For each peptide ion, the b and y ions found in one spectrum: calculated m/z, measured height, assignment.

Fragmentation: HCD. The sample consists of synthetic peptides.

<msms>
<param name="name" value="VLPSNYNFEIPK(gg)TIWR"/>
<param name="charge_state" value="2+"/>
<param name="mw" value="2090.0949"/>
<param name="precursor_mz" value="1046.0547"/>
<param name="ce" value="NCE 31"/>
<mz_values>175.119 213.160 361.198 474.282 575.330 674.351 914.521 939.979 996.521 1027.605 1064.505 1156.647 1303.716 1417.759 1580.822</mz_values>
<intensity_values>7 6 6 4 6 3 100 42 3 25 3 26 18 19 6</intensity_values>
<label>"y1" "b2" "y2" "y3" "y4" "b6" "y6" "y14^2+" "y15^2+" "y7" "b9" "y8" "y9" "y10" "y11"</label>
</msms>

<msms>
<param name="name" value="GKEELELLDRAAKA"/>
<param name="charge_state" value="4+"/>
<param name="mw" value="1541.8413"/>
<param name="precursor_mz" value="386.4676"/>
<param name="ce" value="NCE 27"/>
<mz_values>186.124 218.150 258.666 289.187 315.166 316.180 343.671 360.224 372.722 410.235 429.264 444.209 485.272 493.785 516.325 557.293 631.352 686.336 744.436 799.420 857.520 986.563</mz_values>
<intensity_values>100 29 14 5 29 24 5 5 76 10 52 14 10 33 14 19 43 33 43 5 14 10</intensity_values>
<label>"b2" "y2" "y5^2+" "y3" "b3" "y6^2+" "b6^2+" "y4" "y7^2+" "y11^3+" "y8^2+" "b4" "b13^3+" "y9^2+" "y5" "b5" "y6" "b6" "y7" "b7" "y8" "y9"</label>
</msms>

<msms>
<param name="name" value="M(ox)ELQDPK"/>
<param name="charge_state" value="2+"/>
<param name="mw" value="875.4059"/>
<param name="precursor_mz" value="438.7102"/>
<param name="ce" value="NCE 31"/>
<mz_values>147.113 244.166 277.085 359.193 390.169 487.251 600.335 633.255 729.378</mz_values>
<intensity_values>20 100 15 3 12 4 10 2 4</intensity_values>
<label>"y1" "y2" "b2" "y3" "b3" "y4" "y5" "b5" "y6"</label>
</msms>

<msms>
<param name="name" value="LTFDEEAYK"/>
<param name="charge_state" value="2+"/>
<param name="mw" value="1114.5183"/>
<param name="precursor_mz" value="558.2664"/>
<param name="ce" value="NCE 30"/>
<mz_values>147.113 215.139 310.176 381.213 451.201 501.724 510.256 639.298 754.325 901.394 1002.441</mz_values>
<intensity_values>6 34 11 10 7 3 8 18 37 100 42</intensity_values>
<label>"y1" "b2" "y2" "y3" "y7^2+" "y8^2+" "y4" "y5" "y6" "y7" "y8"</label>
</msms>

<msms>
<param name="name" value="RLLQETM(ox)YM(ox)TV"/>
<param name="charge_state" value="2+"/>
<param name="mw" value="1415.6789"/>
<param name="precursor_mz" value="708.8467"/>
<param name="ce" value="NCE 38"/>
<mz_values>118.086 219.134 270.192 320.692 366.169 371.216 383.277 444.734 511.335 640.378 741.425 888.461 1051.524 1198.559</mz_values>
<intensity_values>11 42 13 5 4 4 24 9 50 52 46 100 39 4</intensity_values>
<label>"y1" "y2" "b2" "b5^2+" "y3" "b6^2+" "b3" "b7^2+" "b4" "b5" "b6" "b7" "b8" "b9"</label>
</msms>

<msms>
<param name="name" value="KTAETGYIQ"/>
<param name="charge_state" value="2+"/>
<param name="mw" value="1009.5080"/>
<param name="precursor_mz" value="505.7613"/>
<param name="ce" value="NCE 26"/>
<mz_values>147.076 260.160 376.185 430.230 531.277 581.293 588.299 751.362 864.446</mz_values>
<intensity_values>92 23 3 6 5 2 5 63 100</intensity_values>
<label>"y1" "y2" "b7^2+" "b4" "b5" "y5" "b6" "b7" "b8"</label>
</msms>

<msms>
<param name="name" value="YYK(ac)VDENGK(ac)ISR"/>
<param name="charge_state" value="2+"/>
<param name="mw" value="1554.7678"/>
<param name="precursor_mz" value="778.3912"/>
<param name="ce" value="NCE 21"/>
<mz_values>175.119 262.151 327.134 375.235 497.239 596.308 602.362 615.328 696.859 711.335 716.405 840.377 845.448 960.474 1059.543 1181.547 1229.648 1294.631</mz_values>
<intensity_values>9 39 8 10 100 47 10 76 10 8 9 6 18 89 81 7 24 8</intensity_values>
<label>"y1" "y2" "b2" "y3" "b3" "b4" "y5" "y10^2+" "y11^2+" "b5" "y6" "b6" "y7" "y8" "y9" "b9" "y10" "b10"</label>
</msms>

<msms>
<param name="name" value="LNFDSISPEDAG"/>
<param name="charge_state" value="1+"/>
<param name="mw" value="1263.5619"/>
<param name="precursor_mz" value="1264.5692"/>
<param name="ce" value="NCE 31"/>
<mz_values>147.076 228.134 375.203 391.146 488.199 490.230 575.231 577.262 690.346 777.378</mz_values>
<intensity_values>3 29 9 6 100 16 61 21 9 14</intensity_values>
<label>"y2" "b2" "b3" "y4" "y5" "b4" "y6" "b5" "b6" "b7"</label>
</msms>

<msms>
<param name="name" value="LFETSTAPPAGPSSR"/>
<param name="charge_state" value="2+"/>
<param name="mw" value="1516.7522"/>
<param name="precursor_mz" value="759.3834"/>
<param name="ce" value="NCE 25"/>
<mz_values>261.160 384.704 390.202 446.236 491.250 503.257 671.347 679.330 750.367 768.400 839.437 940.485 1027.517 1128.564 1257.607</mz_values>
<intensity_values>9 5 5 2 4 4 5 2 13 100 17 13 10 10 6</intensity_values>
<label>"b2" "y8^2+" "b3" "y4" "b4" "y5" "y7" "b6" "b7" "y8" "y9" "y10" "y11" "y12" "y13"</label>
</msms>

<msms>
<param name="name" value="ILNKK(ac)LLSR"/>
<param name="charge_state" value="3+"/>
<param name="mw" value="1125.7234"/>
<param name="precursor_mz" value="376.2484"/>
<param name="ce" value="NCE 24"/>
<mz_values>175.119 227.175 262.151 320.213 375.235 393.763 450.785 488.319 507.327 639.419 658.425 752.503 786.520</mz_values>
<intensity_values>6 7 12 2 20 22 93 22 100 5 29 3 10</intensity_values>
<label>"y1" "b2" "y2" "b5^2+" "y3" "y6^2+" "y7^2+" "y4" "y8^2+" "b5" "y5" "b6" "y6"</label>
</msms>